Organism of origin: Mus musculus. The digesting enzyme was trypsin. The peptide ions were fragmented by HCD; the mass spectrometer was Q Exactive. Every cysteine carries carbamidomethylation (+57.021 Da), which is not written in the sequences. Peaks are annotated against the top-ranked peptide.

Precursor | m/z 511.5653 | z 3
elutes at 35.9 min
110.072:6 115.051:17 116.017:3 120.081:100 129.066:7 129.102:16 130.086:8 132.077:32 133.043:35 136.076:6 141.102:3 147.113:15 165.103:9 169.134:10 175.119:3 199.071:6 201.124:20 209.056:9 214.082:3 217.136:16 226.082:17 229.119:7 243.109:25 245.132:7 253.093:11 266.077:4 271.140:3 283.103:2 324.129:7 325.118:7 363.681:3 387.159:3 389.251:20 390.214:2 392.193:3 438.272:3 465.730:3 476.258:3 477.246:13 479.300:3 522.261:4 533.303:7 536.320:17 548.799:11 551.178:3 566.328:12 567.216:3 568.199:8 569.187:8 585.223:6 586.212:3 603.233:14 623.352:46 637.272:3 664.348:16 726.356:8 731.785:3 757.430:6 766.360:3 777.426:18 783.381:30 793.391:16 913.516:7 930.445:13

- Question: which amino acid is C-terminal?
  Lysine (K).

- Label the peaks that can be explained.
  - y(1), 147.113
- y(2), 389.251
- y(3), 536.320
- y(4), 623.352
- y(5), 783.381
- y(5)++, 392.193
- y(6), 930.445
- y(6)++, 465.730
- b(2), 243.109
- b(4), 387.159
- b(6), 603.233
- y(1)-H2O, 129.102
- y(1)-NH3, 130.086
- y(5)-NH3, 766.360
- y(10)-NH3++, 637.272
- b(2)-NH3, 226.082
- b(3)-NH3, 283.103
- b(6)-H2O, 585.223
- b(6)-NH3, 586.212
- internal FK(gg), 390.214
- internal SFK(gg), 477.246
- immonium F, 120.081
- immonium C(cam), 133.043

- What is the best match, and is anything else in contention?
  NQGSSEFCSFK(gg)K (confident)